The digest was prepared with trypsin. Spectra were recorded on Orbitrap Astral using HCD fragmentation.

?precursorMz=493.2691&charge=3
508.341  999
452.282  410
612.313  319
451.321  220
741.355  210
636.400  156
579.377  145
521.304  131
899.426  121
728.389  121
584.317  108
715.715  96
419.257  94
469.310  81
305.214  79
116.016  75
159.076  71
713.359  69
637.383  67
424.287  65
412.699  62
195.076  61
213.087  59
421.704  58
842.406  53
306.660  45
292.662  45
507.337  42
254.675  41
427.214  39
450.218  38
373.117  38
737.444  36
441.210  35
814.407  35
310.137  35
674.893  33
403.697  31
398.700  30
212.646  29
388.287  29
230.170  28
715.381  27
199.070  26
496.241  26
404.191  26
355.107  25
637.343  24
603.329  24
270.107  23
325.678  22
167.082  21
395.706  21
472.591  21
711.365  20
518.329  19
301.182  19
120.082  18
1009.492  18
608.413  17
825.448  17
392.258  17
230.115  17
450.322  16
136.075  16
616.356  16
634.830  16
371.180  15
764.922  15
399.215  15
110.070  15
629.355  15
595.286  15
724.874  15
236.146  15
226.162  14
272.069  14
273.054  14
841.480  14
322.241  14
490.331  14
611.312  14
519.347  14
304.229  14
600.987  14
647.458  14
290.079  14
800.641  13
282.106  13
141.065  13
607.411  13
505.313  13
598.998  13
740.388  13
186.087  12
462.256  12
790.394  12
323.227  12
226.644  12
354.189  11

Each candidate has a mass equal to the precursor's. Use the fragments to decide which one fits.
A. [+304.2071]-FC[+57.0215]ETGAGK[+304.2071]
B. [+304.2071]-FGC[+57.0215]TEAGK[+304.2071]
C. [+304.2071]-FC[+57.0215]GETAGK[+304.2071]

Option A. Match counts for b and y ions: 12 for A, 7 for B and 8 for C.

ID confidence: near certain
Fragment ions: 451.321 y1, 226.162 y1 2+, 508.341 y2, 254.675 y2 2+, 579.377 y3, 636.400 y4, 737.444 y5, 452.282 b1, 612.313 b2, 741.355 b3, 842.406 b4, 899.426 b5, 490.331 y2-H2O, 424.287 a1, 584.317 a2, 713.359 a3, 814.407 a4, 141.065 int(TG-H2O), 159.076 int(TG), 186.087 int(GAG), 230.115 int(TGA), 272.069 int(C[+57.0215]E-H2O), 290.079 int(C[+57.0215]E), 120.082 immonium F, 305.214 whole tag